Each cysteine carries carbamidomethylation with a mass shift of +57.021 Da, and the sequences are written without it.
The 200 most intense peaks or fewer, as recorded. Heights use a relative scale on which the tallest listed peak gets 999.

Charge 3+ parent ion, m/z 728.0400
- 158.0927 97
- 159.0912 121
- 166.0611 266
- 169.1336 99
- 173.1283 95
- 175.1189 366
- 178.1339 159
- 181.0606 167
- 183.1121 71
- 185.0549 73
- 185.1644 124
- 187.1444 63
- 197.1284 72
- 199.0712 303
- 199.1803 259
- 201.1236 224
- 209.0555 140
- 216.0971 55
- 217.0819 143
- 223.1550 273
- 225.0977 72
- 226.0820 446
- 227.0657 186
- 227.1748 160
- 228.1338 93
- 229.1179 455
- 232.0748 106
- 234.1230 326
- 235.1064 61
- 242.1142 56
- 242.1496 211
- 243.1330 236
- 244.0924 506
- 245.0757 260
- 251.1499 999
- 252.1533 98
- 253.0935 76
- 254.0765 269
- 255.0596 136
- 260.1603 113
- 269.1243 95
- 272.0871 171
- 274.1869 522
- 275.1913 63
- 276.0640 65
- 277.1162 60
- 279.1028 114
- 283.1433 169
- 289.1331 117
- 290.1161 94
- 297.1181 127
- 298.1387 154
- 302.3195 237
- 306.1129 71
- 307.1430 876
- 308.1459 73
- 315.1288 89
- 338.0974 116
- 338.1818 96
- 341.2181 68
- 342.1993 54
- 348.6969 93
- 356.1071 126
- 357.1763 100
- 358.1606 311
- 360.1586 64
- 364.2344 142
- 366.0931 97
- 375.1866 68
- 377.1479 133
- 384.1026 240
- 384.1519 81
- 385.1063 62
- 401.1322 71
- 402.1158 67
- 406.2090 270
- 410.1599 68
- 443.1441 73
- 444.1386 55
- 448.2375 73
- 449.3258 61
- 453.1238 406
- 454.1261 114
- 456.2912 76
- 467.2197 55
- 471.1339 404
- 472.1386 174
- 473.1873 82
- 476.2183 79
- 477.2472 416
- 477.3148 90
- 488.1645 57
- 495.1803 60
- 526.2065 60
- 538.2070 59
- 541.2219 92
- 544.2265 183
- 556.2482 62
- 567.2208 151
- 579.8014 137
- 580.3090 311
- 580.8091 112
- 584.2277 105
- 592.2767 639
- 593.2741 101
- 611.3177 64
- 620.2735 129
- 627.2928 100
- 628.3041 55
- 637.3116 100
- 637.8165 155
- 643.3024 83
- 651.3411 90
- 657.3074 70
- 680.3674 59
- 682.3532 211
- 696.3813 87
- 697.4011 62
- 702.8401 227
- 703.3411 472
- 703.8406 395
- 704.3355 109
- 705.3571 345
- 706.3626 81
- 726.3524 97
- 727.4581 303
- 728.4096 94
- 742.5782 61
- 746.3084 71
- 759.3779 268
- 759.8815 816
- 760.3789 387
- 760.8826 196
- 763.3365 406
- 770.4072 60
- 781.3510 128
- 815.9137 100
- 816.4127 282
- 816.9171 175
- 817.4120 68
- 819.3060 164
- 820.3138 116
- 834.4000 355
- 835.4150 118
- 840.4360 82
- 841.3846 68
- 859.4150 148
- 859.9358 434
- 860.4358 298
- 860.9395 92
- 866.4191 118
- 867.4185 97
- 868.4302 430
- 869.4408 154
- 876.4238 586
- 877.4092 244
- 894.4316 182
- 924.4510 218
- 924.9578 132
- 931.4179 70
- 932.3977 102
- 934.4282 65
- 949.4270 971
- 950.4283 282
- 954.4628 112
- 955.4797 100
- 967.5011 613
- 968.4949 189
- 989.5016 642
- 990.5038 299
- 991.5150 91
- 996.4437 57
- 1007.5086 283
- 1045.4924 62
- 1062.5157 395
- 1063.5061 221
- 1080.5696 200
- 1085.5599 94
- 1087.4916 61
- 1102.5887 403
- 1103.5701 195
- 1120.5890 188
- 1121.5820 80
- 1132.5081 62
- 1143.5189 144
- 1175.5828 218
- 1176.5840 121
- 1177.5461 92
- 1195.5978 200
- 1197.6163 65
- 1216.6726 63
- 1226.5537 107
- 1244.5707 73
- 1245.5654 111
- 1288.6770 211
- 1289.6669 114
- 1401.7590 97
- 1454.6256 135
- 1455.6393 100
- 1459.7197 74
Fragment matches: 307.1430 (y2 +CK), 406.2090 (y3 +V), 477.2472 (y4 +A), 592.2767 (y5 +D), 705.3571 (y6 +L), 834.4000 (y7 +E), 949.4270 (y8 +D), 1062.5157 (y9 +I), 1175.5828 (y10 +I), 1288.6770 (y11 +I), 1401.7590 (y12 +I), 244.0924 (b2 +EN), 315.1288 (b3 +A), 781.3510 (b7), 894.4316 (b8 +I), 1007.5086 (b9 +I), 1120.5890 (b10 +I), 289.1331 (y2-H2O), 290.1161 (y2-NH3), 931.4179 (y8-H2O), 932.3977 (y8-NH3), 1045.4924 (y9-NH3), 226.0820 (b2-H2O), 227.0657 (b2-NH3), 297.1181 (b3-H2O), 384.1519 (b4-H2O), 763.3365 (b7-H2O), 876.4238 (b8-H2O), 877.4092 (b8-NH3), 989.5016 (b9-H2O), 1102.5887 (b10-H2O), 1103.5701 (b10-NH3), 1216.6726 (b11-NH3), 1459.7197 (b13-H2O), 216.0971 (a2), 342.1993 (int IID), 358.1606 (int IDE), 364.2344 (int LHI), 467.2197 (int SELH), 473.1873 (int DELD), 477.3148 (int LHII), 308.1459 (y2+i), 706.3626 (y6+i), 950.4283 (y8+i), 990.5038 (b9-H2O+i), 991.5150 (b9-H2O+2i), 1176.5840 (y10+i)
Peptide: ENASELHIIIIDELDAVCK
Estimated confidence: very strong
Theoretical neutral mass: 2181.0987 Da
Share of listed intensity explained: 33%
Backbone bonds with an ion: 13 of 18
Order not shown by the fragments: E1-N2, S4-H7, C18-K19

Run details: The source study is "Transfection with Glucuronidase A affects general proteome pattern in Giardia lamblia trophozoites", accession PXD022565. Source species: Giardia duodenalis assemblage B. Recorded for this sample: strain: WBC6; material: trophozoites; genotype: wild type (untransfected); medium: modified TYI-S-33. Protein digestion was performed with trypsin. MS instrument: Q Exactive HF | fragmentation: HCD.